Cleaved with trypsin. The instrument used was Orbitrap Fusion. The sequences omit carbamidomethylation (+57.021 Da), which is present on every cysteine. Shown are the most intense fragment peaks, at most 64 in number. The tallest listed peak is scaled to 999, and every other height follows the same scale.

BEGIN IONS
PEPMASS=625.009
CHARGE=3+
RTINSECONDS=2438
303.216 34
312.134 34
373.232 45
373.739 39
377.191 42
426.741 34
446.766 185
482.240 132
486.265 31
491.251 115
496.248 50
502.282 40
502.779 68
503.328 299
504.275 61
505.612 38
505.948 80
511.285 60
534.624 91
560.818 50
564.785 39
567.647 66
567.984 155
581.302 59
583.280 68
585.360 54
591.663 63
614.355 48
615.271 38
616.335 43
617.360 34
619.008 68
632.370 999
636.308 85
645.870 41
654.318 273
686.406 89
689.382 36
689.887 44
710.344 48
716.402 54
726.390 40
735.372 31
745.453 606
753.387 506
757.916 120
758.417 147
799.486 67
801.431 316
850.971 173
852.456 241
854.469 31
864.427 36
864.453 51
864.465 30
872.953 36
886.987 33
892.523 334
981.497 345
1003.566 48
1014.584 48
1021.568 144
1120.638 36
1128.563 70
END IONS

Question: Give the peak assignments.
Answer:
303.216  y2
503.328  y4
632.370  y5
745.453  y6
373.232  y6^2
892.523  y7
446.766  y7^2
1021.568  y8
511.285  y8^2
1120.638  y9
560.818  y9^2
645.870  y11^2
689.382  y12^2
757.916  y13^2
801.431  y14^2
534.624  y14^3
850.971  y15^2
567.647  y15^3
496.248  b5
583.280  b6
654.318  b7
753.387  b8
377.191  b8^2
852.456  b9
981.497  b10
491.251  b10^2
1128.563  b11
564.785  b11^2
614.355  y5-H2O
1003.566  y8-H2O
502.282  y8-H2O^2
502.779  y8-NH3^2
636.308  b7-H2O
735.372  b8-H2O
482.240  b10-H2O^2
619.008  parent-H2O^3
486.265  internal ESLR
689.887  y12^2 isotope
758.417  y13^2 isotope

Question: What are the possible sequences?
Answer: TAVSHSAVVEFIESLRK
Reliability: firm
Competing matches: none